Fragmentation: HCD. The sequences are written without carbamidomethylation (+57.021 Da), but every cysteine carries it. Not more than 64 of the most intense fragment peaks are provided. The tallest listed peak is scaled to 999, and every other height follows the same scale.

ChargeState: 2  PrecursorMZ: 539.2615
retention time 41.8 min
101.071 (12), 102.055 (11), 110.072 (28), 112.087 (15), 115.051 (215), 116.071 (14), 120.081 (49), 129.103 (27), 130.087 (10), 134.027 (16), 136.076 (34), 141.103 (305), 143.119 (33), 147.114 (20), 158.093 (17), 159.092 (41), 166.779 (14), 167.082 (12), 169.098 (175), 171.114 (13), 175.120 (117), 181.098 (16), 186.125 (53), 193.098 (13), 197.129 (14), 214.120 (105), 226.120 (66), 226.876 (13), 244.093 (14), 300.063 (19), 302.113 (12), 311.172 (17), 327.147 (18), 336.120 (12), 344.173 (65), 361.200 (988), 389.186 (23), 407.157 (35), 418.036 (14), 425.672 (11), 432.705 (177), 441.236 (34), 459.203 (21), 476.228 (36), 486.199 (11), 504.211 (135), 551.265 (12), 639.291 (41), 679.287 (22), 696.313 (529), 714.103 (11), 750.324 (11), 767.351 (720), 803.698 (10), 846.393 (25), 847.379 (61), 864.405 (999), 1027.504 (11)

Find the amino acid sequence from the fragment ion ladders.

The precursor ion at m/z 539.2615 carries charge 2+, so its neutral mass is 1076.508 Da.

y series | from C-terminus | start H2O + H+ (19.018):
y1 175.120: +156.102 = R
y2 361.200: +186.080 = W
y3 476.228: +115.028 = D
y4 639.291: +163.063 = Y
y5 696.313: +57.022 = G
y6 767.351: +71.038 = A
y7 864.405: +97.054 = P
Subtracting the last y ion from MH+: 213.11 = possibly G + R, or N + V

b series, N-terminal residue first, counted from a proton (1.007):
b? 115.051: +114.044 = tentatively N, or G + G
b? 214.120: +99.069 = V
b? 311.172: +97.052 = P

Reading, N- to C-terminus: (114.044 Da)VPAGYDWR (unresolved stretches are given as masses).

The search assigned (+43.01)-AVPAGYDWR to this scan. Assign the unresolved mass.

(+43.01)-A accounts for the 114.044 gap (calc. 114.043).
The peptide's calculated mass is 1076.504 Da.

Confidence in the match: almost certain
Peak annotations: 864.405 -> y7, 361.200 -> y2, 767.351 -> y6, 696.313 -> y5, 141.103 -> int. PA-CO, 115.051 -> b1, 432.705 -> y7^2+, 169.098 -> int. PA, 504.211 -> int. PAGYD, 175.120 -> y1, 214.120 -> b2, 226.120 -> int. PAG, 344.173 -> y2-NH3, 847.379 -> y7-NH3, 186.125 -> a2, 159.092 -> imm W, 639.291 -> y4, 476.228 -> y3, 407.157 -> int. AGYD, 136.076 -> imm Y, 846.393 -> y7-H2O, 389.186 -> int. PAGY, 679.287 -> y5-NH3, 459.203 -> y3-NH3, 311.172 -> b3, 158.093 -> y1-NH3, 112.087 -> imm R-NH3, 197.129 -> int. VP, 302.113 -> int. DW, 336.120 -> int. GYD, 750.324 -> y6-NH3